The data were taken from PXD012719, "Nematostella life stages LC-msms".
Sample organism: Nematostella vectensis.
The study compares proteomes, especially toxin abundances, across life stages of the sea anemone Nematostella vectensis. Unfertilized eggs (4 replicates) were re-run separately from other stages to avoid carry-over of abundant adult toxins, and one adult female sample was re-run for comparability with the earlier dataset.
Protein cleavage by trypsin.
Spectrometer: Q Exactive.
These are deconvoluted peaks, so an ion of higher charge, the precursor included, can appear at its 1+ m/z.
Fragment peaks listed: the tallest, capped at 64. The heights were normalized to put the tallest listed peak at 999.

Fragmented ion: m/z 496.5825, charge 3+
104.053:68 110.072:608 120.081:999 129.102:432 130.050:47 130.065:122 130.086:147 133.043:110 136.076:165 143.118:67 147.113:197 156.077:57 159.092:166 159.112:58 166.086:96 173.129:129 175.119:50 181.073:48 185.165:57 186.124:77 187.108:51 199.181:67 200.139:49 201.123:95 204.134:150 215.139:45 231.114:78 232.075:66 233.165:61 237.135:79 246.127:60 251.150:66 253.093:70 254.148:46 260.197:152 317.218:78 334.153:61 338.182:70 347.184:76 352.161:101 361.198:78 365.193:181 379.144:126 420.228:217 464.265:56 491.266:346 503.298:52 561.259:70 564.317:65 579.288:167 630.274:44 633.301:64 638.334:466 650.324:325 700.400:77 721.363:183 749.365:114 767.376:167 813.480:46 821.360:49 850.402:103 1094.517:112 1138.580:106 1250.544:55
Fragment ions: 147.11 = y1; 260.20 = y2; 420.23 = y3; 491.27 = y4; 638.33 = y5; 767.38 = y6; 365.19 = b3; 464.27 = b4; 579.29 = b5; 650.32 = b6; 721.36 = b7; 850.40 = b8; 129.10 = y1-H2O; 130.09 = y1-NH3; 749.37 = y6-H2O; 347.18 = b3-H2O; 633.30 = b6-NH3; 200.14 = a2; 232.08 = internal AC(cam); 237.14 = internal HV; 251.15 = internal LH; 352.16 = internal HVD; 379.14 = internal FAC(cam); 110.07 = imm. H; 120.08 = imm. F; 133.04 = imm. C(cam)
Plausible peptides:
1) NLHVDAAEFAC(cam)LK [0.99]
Modified residues: carbamidomethylation on C11
Chemical formula: C65H102N18O20S
Theoretical neutral mass: 1486.7238 Da
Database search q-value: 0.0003
Source protein: Uncharacterized protein (NEMVEDRAFT_v1g189134, A7SF49)
Position in protein: 256-268
Taxon: Nematostella vectensis